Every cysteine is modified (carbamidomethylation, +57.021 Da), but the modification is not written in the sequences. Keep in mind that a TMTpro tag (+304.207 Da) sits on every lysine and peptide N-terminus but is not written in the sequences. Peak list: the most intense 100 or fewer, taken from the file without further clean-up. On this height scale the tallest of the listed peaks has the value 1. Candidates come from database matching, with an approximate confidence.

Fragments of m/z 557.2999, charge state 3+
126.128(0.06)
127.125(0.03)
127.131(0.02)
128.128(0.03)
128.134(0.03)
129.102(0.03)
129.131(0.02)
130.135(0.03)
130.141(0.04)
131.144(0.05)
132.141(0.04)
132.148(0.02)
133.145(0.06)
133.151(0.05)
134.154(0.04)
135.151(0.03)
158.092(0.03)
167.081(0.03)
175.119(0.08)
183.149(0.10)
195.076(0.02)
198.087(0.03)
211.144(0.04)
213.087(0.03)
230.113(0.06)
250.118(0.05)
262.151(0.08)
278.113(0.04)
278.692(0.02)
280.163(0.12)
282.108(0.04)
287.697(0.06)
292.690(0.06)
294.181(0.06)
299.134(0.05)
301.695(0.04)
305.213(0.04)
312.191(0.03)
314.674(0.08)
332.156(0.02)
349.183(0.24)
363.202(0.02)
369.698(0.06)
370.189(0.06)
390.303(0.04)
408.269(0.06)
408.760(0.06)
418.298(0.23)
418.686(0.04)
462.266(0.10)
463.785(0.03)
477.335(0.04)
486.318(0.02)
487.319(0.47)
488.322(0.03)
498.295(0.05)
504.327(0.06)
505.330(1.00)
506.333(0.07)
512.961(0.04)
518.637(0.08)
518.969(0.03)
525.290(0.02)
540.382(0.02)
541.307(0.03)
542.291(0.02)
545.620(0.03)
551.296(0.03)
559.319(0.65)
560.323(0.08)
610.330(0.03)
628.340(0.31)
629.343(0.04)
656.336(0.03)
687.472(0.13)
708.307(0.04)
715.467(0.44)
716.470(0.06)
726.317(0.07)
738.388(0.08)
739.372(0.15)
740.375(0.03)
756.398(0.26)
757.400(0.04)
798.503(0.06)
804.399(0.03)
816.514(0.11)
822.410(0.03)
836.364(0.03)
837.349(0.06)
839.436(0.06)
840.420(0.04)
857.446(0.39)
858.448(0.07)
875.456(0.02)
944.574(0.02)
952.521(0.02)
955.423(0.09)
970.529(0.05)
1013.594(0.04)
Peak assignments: 505.330 (b2), 559.319 (y5), 487.319 (b2-18), 715.467 (b4), 857.446 (y8-98), 628.340 (y6-98), 756.398 (y7-98), 349.183 (y3), 418.298 (b1), 687.472 (a4), 280.163 (y5^2), 816.514 (b5), 462.266 (y4), 183.149 (internal-PL-28), 955.423 (y8), 314.674 (y6-98^2), 262.151 (y2), 560.323 (y5+i), 175.119 (y1), 726.317 (y6), 858.448 (y8-98+i), 506.333 (b2+i), 798.503 (b5-18), 837.349 (y7-17), 133.145 (reporter ion), 126.128 (reporter ion), 716.470 (b4+i), 294.181 (internal-PLT-18), 230.113 (internal-TQ), 133.151 (reporter ion), 131.144 (reporter ion), 970.529 (y9-98), 130.141 (reporter ion), 1013.594 (b7-98), 390.303 (a1), 134.154 (reporter ion), 757.400 (y7-98+i), 629.343 (y6-98+i), 477.335 (a2), 211.144 (internal-PL), 418.686 (y7-18^2), 305.213 (intact tag), 132.141 (reporter ion), 708.307 (y6-18), 488.322 (b2-18+i), 836.364 (y7-18), 312.191 (internal-PLT), 128.128 (reporter ion), 158.092 (y1-17), 130.135 (reporter ion), 551.296 (precursor-18^3), 135.151 (reporter ion), 128.134 (reporter ion), 541.307 (y5-18), 127.125 (reporter ion), 129.131 (reporter ion), 542.291 (y5-17), 132.148 (reporter ion), 127.131 (reporter ion), 944.574 (b6), 332.156 (y3-17)
Candidates:
1. LSPLTQS[+79.9663]PLSSR	confident
PTMs: phosphorylation on S7; Molecular formula: C63[13C]7H122N17[15N]2O25P; Calculated mass: 1668.8772 Da; Backbone bonds with an ion: 10 of 11; From protein: Protein turtle homolog B (IGSF9B, Q9UPX0); Position in protein: 1201-1212; Protein's organism: Homo sapiens; Measured neutral mass: 1668.878 Da; Residues whose order the peaks leave open: P3-L4

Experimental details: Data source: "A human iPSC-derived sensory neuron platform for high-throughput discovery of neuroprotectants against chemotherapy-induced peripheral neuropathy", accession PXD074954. Taxonomy: Homo sapiens. Conditions of this sample: run type: fraction series; extract: Fe-NTA phosphopeptide enrichment; fraction: 7. The sample was digested using trypsin. Instrument = Orbitrap Ascend; fragmentation = HCD.